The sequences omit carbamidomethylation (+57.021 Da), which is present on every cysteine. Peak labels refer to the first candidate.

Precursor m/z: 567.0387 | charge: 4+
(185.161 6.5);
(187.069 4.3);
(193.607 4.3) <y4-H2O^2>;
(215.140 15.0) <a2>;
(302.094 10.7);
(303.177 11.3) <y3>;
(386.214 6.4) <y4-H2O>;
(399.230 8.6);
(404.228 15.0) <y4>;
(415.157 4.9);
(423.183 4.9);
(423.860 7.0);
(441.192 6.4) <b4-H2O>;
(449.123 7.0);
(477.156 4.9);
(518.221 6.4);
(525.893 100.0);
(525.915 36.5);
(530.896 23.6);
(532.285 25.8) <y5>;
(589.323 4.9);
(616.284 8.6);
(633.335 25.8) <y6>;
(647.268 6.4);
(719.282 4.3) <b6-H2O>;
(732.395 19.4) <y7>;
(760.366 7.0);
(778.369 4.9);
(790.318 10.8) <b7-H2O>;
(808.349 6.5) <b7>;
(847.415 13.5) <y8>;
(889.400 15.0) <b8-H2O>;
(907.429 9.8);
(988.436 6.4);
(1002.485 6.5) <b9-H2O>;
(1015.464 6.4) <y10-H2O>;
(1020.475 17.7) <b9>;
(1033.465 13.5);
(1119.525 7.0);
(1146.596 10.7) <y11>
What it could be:
* EIESYDAVLVLGEDVTQTGAR - fairly confident
Theoretical neutral mass: 2264.1172 Da; Share of listed intensity explained: 43%; Cleavages seen: 9 of 20; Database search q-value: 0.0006

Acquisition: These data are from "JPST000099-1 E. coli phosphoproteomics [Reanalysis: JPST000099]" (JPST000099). Organism: Escherichia coli. Sample details: extract: phosphopeptide enrichment. The enzyme used for digestion was trypsin. Measured on TripleTOF 5600.